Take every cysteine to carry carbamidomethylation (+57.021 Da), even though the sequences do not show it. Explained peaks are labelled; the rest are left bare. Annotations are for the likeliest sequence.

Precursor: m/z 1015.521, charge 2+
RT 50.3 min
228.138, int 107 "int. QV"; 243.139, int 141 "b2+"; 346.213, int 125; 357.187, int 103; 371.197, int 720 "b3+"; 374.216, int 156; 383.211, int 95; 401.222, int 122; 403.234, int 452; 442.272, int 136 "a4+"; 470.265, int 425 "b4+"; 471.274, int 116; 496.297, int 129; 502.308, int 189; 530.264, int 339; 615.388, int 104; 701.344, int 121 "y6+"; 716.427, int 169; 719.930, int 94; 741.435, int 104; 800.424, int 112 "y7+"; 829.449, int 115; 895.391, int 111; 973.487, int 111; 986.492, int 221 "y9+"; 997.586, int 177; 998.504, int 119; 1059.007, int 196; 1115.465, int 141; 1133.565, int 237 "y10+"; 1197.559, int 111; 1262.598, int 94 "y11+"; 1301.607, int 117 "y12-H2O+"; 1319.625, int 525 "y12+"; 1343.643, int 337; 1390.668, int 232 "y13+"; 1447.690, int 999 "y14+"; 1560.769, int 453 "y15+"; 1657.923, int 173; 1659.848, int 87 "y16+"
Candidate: IEQVIGAGEFGEVCSGHLK, 99%
Calculated monoisotopic mass: 2028.9939 Da | Protein match: Ephrin type-B receptor 2 (EPHB2, P29323) | Position in protein: 623-641 | Taxon: Homo sapiens | Measured neutral mass: 2029.027 Da | Residues whose order the peaks leave open: I1-E2, G11-E12, C14-K19

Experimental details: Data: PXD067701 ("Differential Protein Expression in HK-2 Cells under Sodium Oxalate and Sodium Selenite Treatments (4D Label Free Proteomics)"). Species of origin: Homo sapiens. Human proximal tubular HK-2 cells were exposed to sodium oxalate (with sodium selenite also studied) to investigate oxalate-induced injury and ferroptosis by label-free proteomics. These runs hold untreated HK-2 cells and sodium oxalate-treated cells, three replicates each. Recorded for this sample: strain: HK-2; material: cells; treatment: sodium oxalate. Enzyme: trypsin. Recorded with HCD fragmentation (instrument: Q Exactive).